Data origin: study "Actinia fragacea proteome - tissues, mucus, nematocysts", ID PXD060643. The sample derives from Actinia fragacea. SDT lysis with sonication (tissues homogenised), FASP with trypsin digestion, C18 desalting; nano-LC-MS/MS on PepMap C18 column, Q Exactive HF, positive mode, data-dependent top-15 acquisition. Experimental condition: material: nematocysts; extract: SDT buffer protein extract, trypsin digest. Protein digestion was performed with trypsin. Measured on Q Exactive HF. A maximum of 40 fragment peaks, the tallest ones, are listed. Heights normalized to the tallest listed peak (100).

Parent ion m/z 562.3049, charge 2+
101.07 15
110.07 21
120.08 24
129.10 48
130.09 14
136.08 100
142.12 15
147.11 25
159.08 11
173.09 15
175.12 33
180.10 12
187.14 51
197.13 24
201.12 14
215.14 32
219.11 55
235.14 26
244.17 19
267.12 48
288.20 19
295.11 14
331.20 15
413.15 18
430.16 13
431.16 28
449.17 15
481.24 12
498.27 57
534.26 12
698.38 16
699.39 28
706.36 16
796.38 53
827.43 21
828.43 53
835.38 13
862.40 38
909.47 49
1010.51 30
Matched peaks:
- imm Q, 101.07
- y1-H2O, 129.10
- y1-NH3, 130.09
- imm Y, 136.08
- y1, 147.11
- a2, 187.14
- b2-H2O, 197.13
- b2, 215.14
- y2, 244.17
- y3, 331.20
- y7, 796.38
- y8, 909.47
- y9, 1010.51
Matches:
- ITLSQYSSPK	confident
Monoisotopic mass: 1122.5921 Da
Precursor error: +2.8 ppm
Observed mass: 1122.595 Da
Order not shown by the fragments: S4-S7